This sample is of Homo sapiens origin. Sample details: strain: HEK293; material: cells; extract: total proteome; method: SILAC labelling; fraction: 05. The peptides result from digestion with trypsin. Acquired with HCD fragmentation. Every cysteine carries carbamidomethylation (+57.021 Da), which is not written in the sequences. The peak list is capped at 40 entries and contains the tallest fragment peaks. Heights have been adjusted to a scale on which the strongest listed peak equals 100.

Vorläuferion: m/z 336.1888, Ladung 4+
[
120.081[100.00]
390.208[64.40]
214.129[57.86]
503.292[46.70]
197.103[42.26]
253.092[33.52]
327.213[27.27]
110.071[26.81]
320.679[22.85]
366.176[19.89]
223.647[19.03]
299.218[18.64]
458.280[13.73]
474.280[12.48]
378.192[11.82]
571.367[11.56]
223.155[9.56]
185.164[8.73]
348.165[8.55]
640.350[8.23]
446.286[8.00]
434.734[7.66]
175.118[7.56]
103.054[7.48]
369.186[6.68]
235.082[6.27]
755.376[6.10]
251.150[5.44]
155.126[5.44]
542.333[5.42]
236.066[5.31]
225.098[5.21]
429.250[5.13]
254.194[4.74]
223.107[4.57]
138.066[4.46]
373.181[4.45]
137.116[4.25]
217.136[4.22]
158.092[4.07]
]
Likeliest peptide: GRIFLDHIGGTR
Certainty: 99%
PTMs: none; Precursor mass error: -3.9 ppm; Share of listed intensity explained: 82%; Backbone bonds with an ion: 8 of 11; Protein: Protein yippee-like 5 (YPEL5, P62699); Protein positions: 2-13; Taxon: Homo sapiens; Observed mass: 1340.726 Da; Order taken from the database: G1-R2, G9-T11
Ions assigned: y1 (175.118), y4 (390.208), y5 (503.292), y6 (640.350), y6²⁺ (320.679), y7 (755.376), y7²⁺ (378.192), y8²⁺ (434.734), b2 (214.129), b3 (327.213), b4 (474.280), y1-NH3 (158.092), y4-NH3 (373.181), y7-H2O²⁺ (369.186), b2-NH3 (197.103), a3 (299.218), a4 (446.286), internal HI-CO (223.155), internal DH-CO (225.098), internal HI (251.150), internal DH (253.092), internal LDH (366.176), immonium H (110.071), immonium F (120.081)